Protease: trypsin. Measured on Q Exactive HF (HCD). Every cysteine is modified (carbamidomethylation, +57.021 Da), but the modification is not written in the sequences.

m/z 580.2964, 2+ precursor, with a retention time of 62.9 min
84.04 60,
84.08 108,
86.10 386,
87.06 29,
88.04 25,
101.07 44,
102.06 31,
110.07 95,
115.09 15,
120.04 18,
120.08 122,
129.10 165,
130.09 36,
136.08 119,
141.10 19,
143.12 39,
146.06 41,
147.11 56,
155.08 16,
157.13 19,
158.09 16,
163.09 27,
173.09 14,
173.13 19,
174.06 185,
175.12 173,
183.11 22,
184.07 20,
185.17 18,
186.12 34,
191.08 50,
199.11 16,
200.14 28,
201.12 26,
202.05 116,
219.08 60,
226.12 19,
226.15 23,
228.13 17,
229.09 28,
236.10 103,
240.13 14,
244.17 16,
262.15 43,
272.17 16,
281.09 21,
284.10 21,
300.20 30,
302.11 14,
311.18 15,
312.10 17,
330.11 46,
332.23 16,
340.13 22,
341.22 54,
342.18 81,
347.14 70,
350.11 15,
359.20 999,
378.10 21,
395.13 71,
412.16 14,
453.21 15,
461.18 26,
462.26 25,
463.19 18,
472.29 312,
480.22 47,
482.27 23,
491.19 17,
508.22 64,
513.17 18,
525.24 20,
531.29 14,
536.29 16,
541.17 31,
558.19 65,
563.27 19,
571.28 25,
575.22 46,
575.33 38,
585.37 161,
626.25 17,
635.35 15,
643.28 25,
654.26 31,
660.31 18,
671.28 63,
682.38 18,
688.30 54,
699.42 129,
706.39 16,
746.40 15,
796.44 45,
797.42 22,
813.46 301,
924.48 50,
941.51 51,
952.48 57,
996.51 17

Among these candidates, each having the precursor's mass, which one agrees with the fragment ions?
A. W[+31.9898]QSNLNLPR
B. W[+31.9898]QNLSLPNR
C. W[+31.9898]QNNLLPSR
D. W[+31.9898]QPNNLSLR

Answer: C

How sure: good
Annotation: 84.04 (imm Q-NH3); 86.10 (imm L/I); 87.06 (imm N); 101.07 (imm Q); 158.09 (y(1)-NH3); 175.12 (y(1)); 191.08 (a(1)); 228.13 (y(4)-NH3++); 229.09 (internal NN); 262.15 (y(2)); 330.11 (b(2)-NH3); 341.22 (internal NLL); 342.18 (y(3)-NH3); 347.14 (b(2)); 359.20 (y(3)); 461.18 (b(3)); 462.26 (y(8)-H2O++); 472.29 (y(4)); 558.19 (b(4)-NH3); 575.22 (b(4)); 585.37 (y(5)); 671.28 (b(5)-NH3); 682.38 (y(6)-NH3); 688.30 (b(5)); 699.42 (y(6)); 796.44 (y(7)-NH3); 813.46 (y(7)); 924.48 (y(8)-NH3); 941.51 (y(8))